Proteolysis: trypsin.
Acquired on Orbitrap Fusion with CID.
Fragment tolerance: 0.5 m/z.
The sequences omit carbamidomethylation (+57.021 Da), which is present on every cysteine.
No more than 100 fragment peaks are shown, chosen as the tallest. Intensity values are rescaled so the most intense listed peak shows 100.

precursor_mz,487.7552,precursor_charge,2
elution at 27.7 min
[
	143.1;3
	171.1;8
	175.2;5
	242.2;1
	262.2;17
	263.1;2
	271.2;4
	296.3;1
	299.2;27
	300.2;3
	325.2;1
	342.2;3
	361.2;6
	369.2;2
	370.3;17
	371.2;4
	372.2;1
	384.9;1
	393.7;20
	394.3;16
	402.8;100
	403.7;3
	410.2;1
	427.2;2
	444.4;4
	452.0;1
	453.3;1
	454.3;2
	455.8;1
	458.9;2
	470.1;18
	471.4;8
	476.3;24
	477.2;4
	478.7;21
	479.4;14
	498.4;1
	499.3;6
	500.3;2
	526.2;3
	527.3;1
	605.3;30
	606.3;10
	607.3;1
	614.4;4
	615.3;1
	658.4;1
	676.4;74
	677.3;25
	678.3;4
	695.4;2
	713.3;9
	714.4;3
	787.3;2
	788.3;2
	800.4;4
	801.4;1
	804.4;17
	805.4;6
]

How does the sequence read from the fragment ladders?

From precursor m/z 487.7552 and charge 2+, the neutral mass comes to 973.496 Da.

y ions read from the C-terminal end; the starting point is water plus a proton (19.018):
y1 175.2: +156.2 = R
y2 262.2: +87.0 = S
y3 361.2: +99.0 = V
y4 476.3: +115.1 = D
y5 605.3: +129.0 = E
y6 676.4: +71.1 = A
y7 804.4: +128.0 = K/Q
From the end of the y ladder to the whole peptide (MH+): 170.1 = a gap that may be A + V, or G + L/I (this step gives no order)

b series | from N-terminus | start H+ (1.007):
b2 171.1: +170.1 = a gap that may be A + V, or G + L/I (this step gives no order)
b3 299.2: +128.1 = K/Q
b4 370.3: +71.1 = A
b5 499.3: +129.0 = E
b6 614.4: +115.1 = D
b7 713.3: +98.9 = V
b8 800.4: +87.1 = S
Beyond the last b ion, up to the whole peptide (MH+, less water): 156.1 = R

Combined: {170.1}(K/Q)AEDVSR. These steps give only the mass of each gap.

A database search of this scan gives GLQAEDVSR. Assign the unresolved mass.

170.1 Da is GL, whose residues add up to 170.106.
Whole peptide: calculated 973.483 Da, measured 973.496.

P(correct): 99%
Marked peaks: 143.1 = a2 | 171.1 = b2 | 175.2 = y1 | 262.2 = y2 | 271.2 = a3 | 299.2 = b3 | 342.2 = a4 | 361.2 = y3 | 370.3 = b4 | 371.2 = b4 M+1 | 393.7 = y7-H2O++ | 402.8 = y7++ | 471.4 = a5 | 476.3 = y4 | 477.2 = y4 M+1 | 478.7 = parent-H2O++ | 499.3 = b5 | 500.3 = b5 M+1 | 605.3 = y5 | 606.3 = y5 M+1 | 614.4 = b6 | 615.3 = b6 M+1 | 676.4 = y6 | 677.3 = y6 M+1 | 713.3 = b7 | 714.4 = b7 M+1 | 787.3 = y7-NH3 | 800.4 = b8 | 801.4 = b8 M+1 | 804.4 = y7 | 805.4 = y7 M+1